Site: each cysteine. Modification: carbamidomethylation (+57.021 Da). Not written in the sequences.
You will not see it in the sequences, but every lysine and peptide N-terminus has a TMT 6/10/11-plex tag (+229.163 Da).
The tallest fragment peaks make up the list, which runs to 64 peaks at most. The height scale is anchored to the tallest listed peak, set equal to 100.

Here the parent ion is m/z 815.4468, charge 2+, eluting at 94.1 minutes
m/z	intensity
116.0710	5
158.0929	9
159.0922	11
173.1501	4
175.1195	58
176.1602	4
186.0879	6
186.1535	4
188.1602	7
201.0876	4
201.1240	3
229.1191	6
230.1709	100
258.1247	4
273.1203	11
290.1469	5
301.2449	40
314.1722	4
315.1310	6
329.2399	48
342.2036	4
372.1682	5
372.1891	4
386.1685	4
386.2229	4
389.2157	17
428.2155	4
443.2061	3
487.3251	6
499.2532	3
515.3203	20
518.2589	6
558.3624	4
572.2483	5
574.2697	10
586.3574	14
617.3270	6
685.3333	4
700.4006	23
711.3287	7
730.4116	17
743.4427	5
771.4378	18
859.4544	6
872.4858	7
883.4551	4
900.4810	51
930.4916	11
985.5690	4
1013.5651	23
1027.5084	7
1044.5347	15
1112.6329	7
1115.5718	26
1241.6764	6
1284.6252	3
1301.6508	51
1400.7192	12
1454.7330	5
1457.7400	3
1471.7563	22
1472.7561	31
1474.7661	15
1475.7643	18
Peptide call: VWANAELVEVDR (0.99)
Chemical formula: C70[13C]4H117N18[15N]O22
Mass error: +4.0 ppm
Share of listed intensity explained: 81%
Bonds covered: 11 of 11
From protein: Thioesterase superfamily protein (Dhaf_3066, B8G028)
Organism: Desulfitobacterium hafniense
Precursor neutral mass: 1628.879 Da
Residues whose order the peaks leave open: none
Peak assignments: 158.0929 y1-NH3; 159.0922 imm(W); 175.1195 y1; 186.0879 internal-AN; 201.0876 internal-AE; 201.1240 internal-VE-CO; 229.1191 internal-VE; 230.1709 intact tag; 258.1247 internal-WA; 273.1203 y2-NH3; 290.1469 y2; 301.2449 a1; 314.1722 internal-AEL; 315.1310 internal-NAE; 329.2399 b1; 342.2036 internal-ELV; 372.1682 internal-WAN; 372.1891 y3-NH3; 386.1685 internal-ANAE; 389.2157 y3; 428.2155 internal-NAEL; 443.2061 internal-WANA; 487.3251 a2; 515.3203 b2; 518.2589 y4; 558.3624 a3; 586.3574 b3; 617.3270 y5; 700.4006 b4; 730.4116 y6; 743.4427 a5; 771.4378 b5; 859.4544 y7; 872.4858 a6; 883.4551 b6-NH3; 900.4810 b6; 930.4916 y8; 985.5690 a7; 1013.5651 b7; 1027.5084 y9-NH3; 1044.5347 y9; 1112.6329 b8; 1115.5718 y10; 1241.6764 b9; 1284.6252 y11-NH3; 1301.6508 y11

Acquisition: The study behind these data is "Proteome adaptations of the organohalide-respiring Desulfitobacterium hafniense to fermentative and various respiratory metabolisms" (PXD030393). Organism: Desulfitobacterium hafniense DCB-2. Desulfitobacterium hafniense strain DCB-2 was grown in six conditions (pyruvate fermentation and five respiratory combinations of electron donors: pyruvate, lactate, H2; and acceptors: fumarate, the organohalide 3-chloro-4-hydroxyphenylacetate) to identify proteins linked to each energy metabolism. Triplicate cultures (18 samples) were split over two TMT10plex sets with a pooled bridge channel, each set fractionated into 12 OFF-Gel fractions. Peptides were produced with trypsin as the protease. The fragmentation method was HCD, and the measurements were made on Orbitrap Fusion Lumos.